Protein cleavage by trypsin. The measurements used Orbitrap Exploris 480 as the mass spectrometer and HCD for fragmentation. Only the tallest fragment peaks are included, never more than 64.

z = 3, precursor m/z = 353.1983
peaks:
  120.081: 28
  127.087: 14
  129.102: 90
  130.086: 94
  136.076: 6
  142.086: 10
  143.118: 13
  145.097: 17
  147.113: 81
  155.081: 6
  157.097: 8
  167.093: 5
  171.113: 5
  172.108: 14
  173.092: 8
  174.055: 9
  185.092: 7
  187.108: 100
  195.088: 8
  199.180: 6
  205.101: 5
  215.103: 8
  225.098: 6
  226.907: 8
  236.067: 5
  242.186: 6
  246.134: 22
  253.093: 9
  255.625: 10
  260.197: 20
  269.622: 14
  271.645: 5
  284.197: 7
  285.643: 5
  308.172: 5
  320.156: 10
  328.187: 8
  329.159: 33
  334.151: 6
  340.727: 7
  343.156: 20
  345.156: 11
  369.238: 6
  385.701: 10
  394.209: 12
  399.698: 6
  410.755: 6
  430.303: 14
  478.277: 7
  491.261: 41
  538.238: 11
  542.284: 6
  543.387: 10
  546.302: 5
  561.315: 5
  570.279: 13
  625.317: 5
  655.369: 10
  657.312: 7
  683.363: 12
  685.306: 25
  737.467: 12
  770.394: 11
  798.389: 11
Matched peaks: y1 +K 147.113, y2 +I 260.197, b2 +DH 253.093, b3²⁺ +R 205.101, b4 +E 538.238, b4²⁺ 269.622, b5 +F 685.306, b5²⁺ 343.156, b6 +L 798.389, b6²⁺ 399.698, y1-H2O 129.102, y1-NH3 130.086, y2-H2O 242.186, b5-H2O²⁺ 334.151, a2 225.098, a5 657.312, a6 770.394, int. REFL 546.302, int. HREF 570.279, Imm-F 120.081
Proposed peptide: DHREFLIK (confidence 99%)
Mods: none
Elemental formula: C48H76N14O13
Calculated monoisotopic mass: 1056.5716 Da
Error: +1.4 ppm
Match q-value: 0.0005
Measured neutral mass: 1056.573 Da